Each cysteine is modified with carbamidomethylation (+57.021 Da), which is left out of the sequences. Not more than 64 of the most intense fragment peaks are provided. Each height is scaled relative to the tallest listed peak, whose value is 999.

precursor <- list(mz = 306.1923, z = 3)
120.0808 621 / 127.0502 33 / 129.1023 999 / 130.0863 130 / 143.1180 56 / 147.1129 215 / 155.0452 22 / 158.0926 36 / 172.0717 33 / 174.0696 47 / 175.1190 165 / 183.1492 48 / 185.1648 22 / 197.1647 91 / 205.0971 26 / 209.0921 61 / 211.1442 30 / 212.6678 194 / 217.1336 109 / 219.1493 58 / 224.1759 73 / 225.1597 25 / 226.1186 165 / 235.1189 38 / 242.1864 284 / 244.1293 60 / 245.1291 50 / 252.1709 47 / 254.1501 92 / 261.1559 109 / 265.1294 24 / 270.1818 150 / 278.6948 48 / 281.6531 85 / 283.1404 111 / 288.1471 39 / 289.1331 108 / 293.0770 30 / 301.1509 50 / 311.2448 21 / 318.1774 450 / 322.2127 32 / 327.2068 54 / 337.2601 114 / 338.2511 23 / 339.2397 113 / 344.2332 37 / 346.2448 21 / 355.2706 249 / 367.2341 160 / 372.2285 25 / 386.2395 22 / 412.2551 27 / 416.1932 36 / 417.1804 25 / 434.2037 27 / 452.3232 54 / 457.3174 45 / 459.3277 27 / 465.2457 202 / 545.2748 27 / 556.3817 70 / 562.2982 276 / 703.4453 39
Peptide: LKIPFGNK
Conf.: almost certain, 99%
Chemical formula: C44H73N11O10
Calculated monoisotopic mass: 915.5542 Da
Precursor error: +1.0 ppm
Intensity explained: 66%
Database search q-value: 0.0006
Source protein: Testis-expressed protein 30 (Tex30, Q3TUU5)
Location: 8-15
Taxon: Mus musculus
Measured neutral mass: 915.555 Da
Explained peaks: 147.1129 y1, 261.1559 y2, 318.1774 y3, 465.2457 y4, 562.2982 y5, 281.6531 y5++, 242.1864 b2, 355.2706 b3, 452.3232 b4, 129.1023 y1-H2O, 130.0863 y1-NH3, 244.1293 y2-NH3, 301.1509 y3-NH3, 545.2748 y5-NH3, 224.1759 b2-H2O, 225.1597 b2-NH3, 337.2601 b3-H2O, 172.0717 GN internal, 183.1492 IP-CO internal, 205.0971 FG internal, 211.1442 IP internal, 217.1336 PF-CO internal, 245.1291 PF internal, 339.2397 KIP internal, 416.1932 PFGN internal, 120.0808 imm(F)

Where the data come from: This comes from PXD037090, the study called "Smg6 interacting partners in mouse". The material is from Mus musculus. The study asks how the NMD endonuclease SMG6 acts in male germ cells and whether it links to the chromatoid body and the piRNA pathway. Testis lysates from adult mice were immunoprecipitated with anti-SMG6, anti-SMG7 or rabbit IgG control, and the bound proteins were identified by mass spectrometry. Sample details: material: chromatoid body from testis; genotype: Smg6 germ-cell conditional knockout (Ngn3-Cre); extract: DDX4 immunoprecipitation (chromatoid body isolation). Digestion enzyme: trypsin. Fragmentation: HCD; instrument: LTQ Orbitrap Elite.